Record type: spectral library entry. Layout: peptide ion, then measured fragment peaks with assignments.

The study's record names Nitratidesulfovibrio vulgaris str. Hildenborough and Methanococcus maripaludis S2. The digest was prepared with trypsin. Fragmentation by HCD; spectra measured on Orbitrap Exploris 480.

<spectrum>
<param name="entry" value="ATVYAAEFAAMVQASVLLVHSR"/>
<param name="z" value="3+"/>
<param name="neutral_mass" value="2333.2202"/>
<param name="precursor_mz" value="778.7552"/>
<mzs>1410.795 1339.753 1224.671 1209.691 1208.721 1125.608 1110.611 1109.645 1107.592 1093.576 1092.593 1032.540 1024.562 982.538 981.594 950.501 914.998 910.553 881.479 877.482 823.521 814.952 782.416 741.413 724.454 705.899 688.341 670.375 669.329 665.406 611.365 554.303 546.798 502.344 498.280 490.233 488.251 441.220 435.225 399.213 360.156 348.155 310.178 272.164 262.153 254.151 233.165 229.119 228.136 213.088 201.125 199.182 187.145 175.121 173.129 173.093 147.114 143.082 136.077 129.103 120.081 110.072 104.054 101.072</mzs>
<intensities>25 37 16 35 60 27 79 100 40 36 32 20 20 95 72 17 29 52 52 36 20 19 60 15 31 17 17 21 45 35 23 47 23 14 32 19 19 20 14 44 14 14 24 19 14 71 35 15 19 14 22 16 20 14 22 22 19 15 44 76 71 25 24 19</intensities>
<label>"y13" "y12" "" "" "y11" "" "" "y10" "" "" "" "" "" "" "y9" "y18++" "y17++" "y8" "" "" "y7" "y15++" "" "y14++" "y6" "y13++" "b7-H2O" "y12++" "" "" "y5" "" "" "" "y4" "" "b5-H2O" "" "b4" "y3" "" "internal AEF" "" "b3" "y2" "b3-H2O" "" "" "internal VQ" "" "internal TV" "" "" "y1" "internal TV-CO" "b2" "" "internal AA" "Y immonium" "" "F immonium" "H immonium" "M immonium" "Q immonium"</label>
</spectrum>
Confidence in the match: confident, 99%